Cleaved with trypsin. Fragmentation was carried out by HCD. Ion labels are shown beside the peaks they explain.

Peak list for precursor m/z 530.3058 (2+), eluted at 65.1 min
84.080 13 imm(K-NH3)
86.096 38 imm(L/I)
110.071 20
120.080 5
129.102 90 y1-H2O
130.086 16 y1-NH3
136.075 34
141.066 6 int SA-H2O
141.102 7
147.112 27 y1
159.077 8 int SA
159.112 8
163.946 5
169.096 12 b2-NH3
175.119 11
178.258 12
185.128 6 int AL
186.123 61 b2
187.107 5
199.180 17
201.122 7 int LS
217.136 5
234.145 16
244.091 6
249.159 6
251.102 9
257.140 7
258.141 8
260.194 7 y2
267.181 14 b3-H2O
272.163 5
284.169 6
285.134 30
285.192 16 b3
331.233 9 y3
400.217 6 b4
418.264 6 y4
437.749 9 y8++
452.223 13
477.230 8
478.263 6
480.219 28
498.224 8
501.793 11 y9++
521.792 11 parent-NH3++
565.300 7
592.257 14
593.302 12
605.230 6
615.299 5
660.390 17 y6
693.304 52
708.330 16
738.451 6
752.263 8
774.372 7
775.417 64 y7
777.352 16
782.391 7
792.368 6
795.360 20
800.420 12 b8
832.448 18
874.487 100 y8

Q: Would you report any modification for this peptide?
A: Modifications to report: none.

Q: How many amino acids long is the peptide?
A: Peptide length = 10 residues.

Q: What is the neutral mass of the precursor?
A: Result 1058.597 Da; calc: (m/z − 1.00728) × 2.

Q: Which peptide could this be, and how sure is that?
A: {"GKVDELSALK": 0.99}

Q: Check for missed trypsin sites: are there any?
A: Missed after K2; count 1.

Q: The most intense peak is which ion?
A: At m/z 874.487: y8, corresponding to the last 8 residues (VDELSALK), charge 1+.